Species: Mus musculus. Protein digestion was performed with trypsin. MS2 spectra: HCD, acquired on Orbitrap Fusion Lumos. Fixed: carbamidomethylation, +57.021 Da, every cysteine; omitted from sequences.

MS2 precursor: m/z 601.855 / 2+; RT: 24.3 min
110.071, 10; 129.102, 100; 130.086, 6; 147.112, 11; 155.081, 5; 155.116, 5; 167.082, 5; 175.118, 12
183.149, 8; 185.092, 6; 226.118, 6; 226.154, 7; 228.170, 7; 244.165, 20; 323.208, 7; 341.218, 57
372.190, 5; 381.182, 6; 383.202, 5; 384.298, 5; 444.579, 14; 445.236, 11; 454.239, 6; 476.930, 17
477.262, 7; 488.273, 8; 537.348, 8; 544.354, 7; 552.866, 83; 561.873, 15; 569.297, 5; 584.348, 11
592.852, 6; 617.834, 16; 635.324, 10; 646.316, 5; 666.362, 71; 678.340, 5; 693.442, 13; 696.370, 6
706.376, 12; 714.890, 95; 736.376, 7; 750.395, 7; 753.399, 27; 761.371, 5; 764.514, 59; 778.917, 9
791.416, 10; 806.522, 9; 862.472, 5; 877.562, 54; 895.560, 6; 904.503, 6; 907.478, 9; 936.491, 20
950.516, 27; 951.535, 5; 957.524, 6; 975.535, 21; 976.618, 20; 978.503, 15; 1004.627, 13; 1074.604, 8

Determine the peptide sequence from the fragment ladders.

With m/z 601.855 and charge 2+, the precursor has a neutral mass of 1201.695 Da.

y fragments, read from the C-terminus, starting with one water and one proton (19.018):
y1 147.112: +128.094 = K
y2 244.165: +97.053 = P
y3 341.218: +97.053 = P
y 791.416: +450.198 = a stretch that the mass alone does not identify
y 904.503: +113.087 = L/I
y 975.535: +71.032 = A
y 1074.604: +99.069 = V
From the final y ion to the full peptide (MH+): 128.10 = K

Sequence with mass gaps: KVAL{450.198}PPK. Each L may be isoleucine.

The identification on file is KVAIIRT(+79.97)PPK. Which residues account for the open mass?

450.198: IRT(+79.97), 450.199 by calculation
Total: 1201.695 Da calculated, 1201.695 Da from the precursor.

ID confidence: confident
Matched peaks: 129.10 = y1-H2O | 130.09 = y1-NH3 | 147.11 = y1 | 226.15 = y2-H2O | 228.17 = b2 | 244.17 = y2 | 323.21 = y3-H2O | 341.22 = y3 | 488.27 = y8^2 | 552.87 = p-H3PO4^2 | 592.85 = p-H2O^2 | 693.44 = y6-H3PO4 | 764.51 = b7-H3PO4 | 791.42 = y6 | 806.52 = y7-H3PO4 | 877.56 = y8-H3PO4 | 904.50 = y7 | 957.52 = y8-H2O | 975.54 = y8 | 976.62 = y9-H3PO4 | 1074.60 = y9